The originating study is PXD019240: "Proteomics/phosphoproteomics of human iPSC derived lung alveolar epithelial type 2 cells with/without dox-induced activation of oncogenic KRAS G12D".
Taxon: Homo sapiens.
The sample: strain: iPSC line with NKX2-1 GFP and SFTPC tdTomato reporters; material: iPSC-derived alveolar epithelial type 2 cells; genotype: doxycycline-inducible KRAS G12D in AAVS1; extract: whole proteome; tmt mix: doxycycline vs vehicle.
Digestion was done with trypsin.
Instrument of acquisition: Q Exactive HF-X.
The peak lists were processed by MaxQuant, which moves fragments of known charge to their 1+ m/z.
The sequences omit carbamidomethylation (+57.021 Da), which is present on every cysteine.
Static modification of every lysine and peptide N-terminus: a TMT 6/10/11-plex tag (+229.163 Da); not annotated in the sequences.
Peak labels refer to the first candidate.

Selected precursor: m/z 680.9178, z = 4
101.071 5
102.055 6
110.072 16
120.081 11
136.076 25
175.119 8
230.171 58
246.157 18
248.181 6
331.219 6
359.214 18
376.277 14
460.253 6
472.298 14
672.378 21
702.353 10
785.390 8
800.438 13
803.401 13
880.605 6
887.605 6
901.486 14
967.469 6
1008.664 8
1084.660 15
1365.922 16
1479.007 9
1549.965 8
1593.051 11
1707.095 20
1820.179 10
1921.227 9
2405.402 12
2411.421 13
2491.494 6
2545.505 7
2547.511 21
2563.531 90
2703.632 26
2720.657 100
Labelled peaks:
376.277: y1+ +K
880.605: y3+ +FK
1008.664: y4+ +Q
1365.922: y5+ +K
1479.007: y6+ +I
1593.051: y7+ +N
1707.095: y8+ +N
1820.179: y9+ +L
1921.227: y10+ +T
359.214: b1+ +E
472.298: b2+ +L
672.378: b4+ +AE
800.438: b5+ +Q
901.486: b6+ +T
331.219: a1+
2720.657: p+
101.071: imm Q
102.055: imm E
120.081: imm F
230.171: intact tag
Candidate sequences:
- ELAEQTLNNIKQFKK (very strong, 99%)
PTMs: only the fixed ones
Theoretical neutral mass: 2719.6408 Da
Precursor error: +0.5 ppm
Backbone bonds with an ion: 12 of 14
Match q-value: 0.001
From protein: ATP-dependent RNA helicase DDX1 (DDX1, Q92499)
Taxon: Homo sapiens
Measured neutral mass: 2719.642 Da
Order taken from the database: A3-E4, F13-K14